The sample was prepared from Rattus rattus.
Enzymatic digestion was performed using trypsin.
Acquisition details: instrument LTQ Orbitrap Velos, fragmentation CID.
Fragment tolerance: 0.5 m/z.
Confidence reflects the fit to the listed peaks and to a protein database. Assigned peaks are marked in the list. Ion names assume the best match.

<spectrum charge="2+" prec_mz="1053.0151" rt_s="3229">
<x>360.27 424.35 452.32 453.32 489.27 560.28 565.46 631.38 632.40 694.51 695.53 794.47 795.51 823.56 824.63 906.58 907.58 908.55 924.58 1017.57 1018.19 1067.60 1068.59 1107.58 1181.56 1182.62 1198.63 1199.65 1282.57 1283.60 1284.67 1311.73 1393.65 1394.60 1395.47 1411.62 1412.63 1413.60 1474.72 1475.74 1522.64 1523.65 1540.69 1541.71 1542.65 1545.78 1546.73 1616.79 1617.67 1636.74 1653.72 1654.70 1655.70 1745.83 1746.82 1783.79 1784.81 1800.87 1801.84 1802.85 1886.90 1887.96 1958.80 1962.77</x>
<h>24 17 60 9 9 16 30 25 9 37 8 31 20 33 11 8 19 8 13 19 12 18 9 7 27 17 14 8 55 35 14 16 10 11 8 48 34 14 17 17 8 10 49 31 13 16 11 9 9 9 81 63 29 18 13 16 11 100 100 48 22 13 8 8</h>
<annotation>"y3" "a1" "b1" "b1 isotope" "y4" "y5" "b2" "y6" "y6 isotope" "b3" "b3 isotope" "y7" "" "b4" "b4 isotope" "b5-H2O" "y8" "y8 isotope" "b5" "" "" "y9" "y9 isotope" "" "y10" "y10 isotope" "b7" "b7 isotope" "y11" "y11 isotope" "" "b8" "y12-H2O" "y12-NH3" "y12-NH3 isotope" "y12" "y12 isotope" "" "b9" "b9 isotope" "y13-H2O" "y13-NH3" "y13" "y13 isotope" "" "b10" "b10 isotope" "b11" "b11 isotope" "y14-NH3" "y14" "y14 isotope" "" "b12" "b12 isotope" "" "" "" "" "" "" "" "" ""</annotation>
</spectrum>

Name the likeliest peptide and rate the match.
[iTRAQ8plex]-FLEETNC[Carbamidomethyl]LYAAEGQR
Reliability: near certain

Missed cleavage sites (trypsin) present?
No.